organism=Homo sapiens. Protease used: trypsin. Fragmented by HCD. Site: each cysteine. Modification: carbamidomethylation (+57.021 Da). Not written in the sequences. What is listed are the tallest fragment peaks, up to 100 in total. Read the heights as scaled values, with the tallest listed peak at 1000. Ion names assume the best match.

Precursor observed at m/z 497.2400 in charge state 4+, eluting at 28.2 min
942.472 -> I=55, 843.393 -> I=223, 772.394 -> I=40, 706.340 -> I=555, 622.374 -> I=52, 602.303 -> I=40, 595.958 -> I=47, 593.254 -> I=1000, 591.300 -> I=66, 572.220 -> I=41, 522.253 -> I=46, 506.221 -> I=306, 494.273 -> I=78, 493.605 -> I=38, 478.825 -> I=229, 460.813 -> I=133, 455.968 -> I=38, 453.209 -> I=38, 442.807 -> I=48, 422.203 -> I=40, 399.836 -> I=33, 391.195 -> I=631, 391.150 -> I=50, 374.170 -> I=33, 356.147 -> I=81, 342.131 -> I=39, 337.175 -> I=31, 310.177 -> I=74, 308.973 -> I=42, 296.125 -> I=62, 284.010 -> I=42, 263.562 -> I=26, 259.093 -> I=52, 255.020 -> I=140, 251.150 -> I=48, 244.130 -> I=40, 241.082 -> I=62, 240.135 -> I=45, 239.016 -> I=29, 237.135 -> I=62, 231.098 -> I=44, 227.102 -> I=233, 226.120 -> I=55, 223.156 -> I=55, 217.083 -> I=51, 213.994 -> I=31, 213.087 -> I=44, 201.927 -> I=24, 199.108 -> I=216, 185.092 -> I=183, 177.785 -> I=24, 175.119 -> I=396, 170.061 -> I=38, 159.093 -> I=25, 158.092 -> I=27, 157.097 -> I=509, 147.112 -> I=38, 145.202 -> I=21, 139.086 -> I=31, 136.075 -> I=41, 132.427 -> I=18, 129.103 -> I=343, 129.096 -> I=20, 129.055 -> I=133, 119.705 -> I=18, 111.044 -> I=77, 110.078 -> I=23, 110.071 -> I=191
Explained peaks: y1 (175.119), y3 (391.195), y4 (506.221), y5 (593.254), y6 (706.340), y7 (843.393), y7++ (422.203), y8 (942.472), y13++ (772.394), b2 (185.092), y1-NH3 (158.092), y3-NH3 (374.170), y10-H2O++ (591.300), b3-H2O (296.125), a2 (157.097), internal-PE-CO (199.108), internal-ET-H2O (213.087), internal-TD (217.083), internal-HL-CO (223.156), internal-PE (227.102), internal-ET (231.098), internal-VH (237.135), internal-EE-H2O (241.082), internal-DK (244.130), internal-HL (251.150), internal-EE (259.093), internal-PEE (356.147), internal-HLSD (453.209), internal-EKVH (494.273), internal-PEETD (572.220), Imm-H (110.071)
First choice: SPEETDKEKVHLSDSER [0.99]
PTMs: none; Mass error: -1.4 ppm; Intensity explained: 71%; Source protein: Syndecan-2 (SDC2, P34741); Protein positions: 103-119; Taxon: Homo sapiens